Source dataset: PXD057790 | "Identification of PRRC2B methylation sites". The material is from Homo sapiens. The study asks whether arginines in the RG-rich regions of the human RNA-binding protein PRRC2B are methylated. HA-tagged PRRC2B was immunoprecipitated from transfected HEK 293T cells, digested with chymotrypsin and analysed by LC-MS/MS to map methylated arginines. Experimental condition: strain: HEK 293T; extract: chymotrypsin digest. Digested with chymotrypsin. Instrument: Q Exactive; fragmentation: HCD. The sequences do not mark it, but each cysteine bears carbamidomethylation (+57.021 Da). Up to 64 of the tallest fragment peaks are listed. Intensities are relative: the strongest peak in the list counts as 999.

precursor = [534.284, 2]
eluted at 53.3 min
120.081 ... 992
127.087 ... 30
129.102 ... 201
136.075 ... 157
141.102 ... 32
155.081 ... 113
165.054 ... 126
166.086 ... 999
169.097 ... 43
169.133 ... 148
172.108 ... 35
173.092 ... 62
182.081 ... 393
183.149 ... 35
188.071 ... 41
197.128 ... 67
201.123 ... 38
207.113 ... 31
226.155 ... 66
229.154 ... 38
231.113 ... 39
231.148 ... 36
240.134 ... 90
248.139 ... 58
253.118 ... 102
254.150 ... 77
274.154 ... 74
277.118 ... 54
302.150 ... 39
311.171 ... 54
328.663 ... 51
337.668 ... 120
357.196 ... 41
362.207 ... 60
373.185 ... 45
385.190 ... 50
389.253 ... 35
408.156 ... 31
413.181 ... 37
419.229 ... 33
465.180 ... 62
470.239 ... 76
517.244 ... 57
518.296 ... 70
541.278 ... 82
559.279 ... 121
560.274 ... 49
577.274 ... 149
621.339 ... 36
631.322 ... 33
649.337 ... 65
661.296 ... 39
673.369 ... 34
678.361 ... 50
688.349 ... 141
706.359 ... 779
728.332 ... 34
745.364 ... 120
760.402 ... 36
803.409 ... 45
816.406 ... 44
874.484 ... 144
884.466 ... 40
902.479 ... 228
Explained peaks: 120.08 (immonium F) | 127.09 (int. GP-CO) | 155.08 (int. GP) | 166.09 (y1) | 169.13 (int. PV-CO) | 197.13 (int. PV) | 254.15 (int. GPV) | 277.12 (int. FE) | 362.21 (y3) | 385.19 (int. MGPV) | 389.25 (b3) | 408.16 (int. FEM) | 419.23 (y4) | 465.18 (int. FEMG) | 518.30 (b4) | 621.34 (a5) | 631.32 (b5-H2O) | 649.34 (b5) | 661.30 (y6-H2O) | 678.36 (a6) | 688.35 (b6-H2O) | 706.36 (b6) | 803.41 (b7) | 874.48 (a8) | 884.47 (b8-H2O) | 902.48 (b8)
Interpretation: KIFEMGPVF
Assignment confidence: 99%
Other candidates: none
Formula: C52H78N10O12S
Bond coverage: 6 of 8
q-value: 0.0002
Organism: Homo sapiens
Probably mixed in: QFPGFPAAAY (2+, m/z 534.76): 182.08 (y1) | 253.12 (y2) | 373.19 (b3) | 577.27 (b5) | 745.36 (b7) | 816.41 (b8)